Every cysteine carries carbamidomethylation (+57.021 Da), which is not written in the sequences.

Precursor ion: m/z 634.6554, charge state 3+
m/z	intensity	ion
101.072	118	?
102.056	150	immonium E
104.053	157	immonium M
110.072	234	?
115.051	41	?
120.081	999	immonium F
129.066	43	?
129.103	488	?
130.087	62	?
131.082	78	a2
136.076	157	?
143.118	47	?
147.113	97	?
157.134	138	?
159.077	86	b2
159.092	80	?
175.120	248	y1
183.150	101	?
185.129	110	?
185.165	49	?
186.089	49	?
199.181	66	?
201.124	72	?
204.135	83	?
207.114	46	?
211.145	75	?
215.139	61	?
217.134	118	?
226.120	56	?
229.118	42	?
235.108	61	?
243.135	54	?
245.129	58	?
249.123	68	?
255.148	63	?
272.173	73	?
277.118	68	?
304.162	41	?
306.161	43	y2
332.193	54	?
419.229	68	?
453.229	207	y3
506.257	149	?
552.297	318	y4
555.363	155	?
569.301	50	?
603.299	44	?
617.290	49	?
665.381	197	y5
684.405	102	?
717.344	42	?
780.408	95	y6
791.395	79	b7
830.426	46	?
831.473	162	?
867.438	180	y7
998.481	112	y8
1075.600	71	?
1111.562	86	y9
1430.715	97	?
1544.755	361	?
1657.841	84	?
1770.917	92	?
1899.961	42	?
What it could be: {"ASFEDKLLMSDIVFMR": "99%"}
Modifications: none; Molecular formula: C85H136N20O25S2; Calculated monoisotopic mass: 1900.9427 Da; Error: +0.9 ppm; Share of listed intensity explained: 40%; Bond coverage: 10 of 15; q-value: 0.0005; Precursor neutral mass: 1900.944 Da

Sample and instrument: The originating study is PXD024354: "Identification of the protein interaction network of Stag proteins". Sampled organism(s): Homo sapiens. Sample details: strain: HCT116 RAD21-mAID-mClover OsTIR1; material: chromatin-bound protein immunoprecipitate. The protease here was trypsin. Mass spectrometer used: Q Exactive. Charge deconvolution was applied to those fragments whose charge was readable.